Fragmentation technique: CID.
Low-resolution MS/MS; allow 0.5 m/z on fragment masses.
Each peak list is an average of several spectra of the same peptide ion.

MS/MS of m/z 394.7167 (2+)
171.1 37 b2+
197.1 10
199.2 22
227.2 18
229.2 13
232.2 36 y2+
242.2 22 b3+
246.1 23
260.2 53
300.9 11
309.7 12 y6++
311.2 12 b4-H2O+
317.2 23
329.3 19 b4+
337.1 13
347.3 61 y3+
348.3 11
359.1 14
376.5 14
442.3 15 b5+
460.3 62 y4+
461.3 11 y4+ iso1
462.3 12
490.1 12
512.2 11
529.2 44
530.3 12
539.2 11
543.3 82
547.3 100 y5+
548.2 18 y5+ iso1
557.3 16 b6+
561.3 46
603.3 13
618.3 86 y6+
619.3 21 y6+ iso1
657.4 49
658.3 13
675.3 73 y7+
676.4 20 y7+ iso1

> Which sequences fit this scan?
LGASLDGR
Chance of being right: 0.99
Other contenders: none in contention

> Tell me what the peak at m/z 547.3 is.
Ion y5+ is the peak at m/z 547.3: the last 5 residues (SLDGR), charge 1+.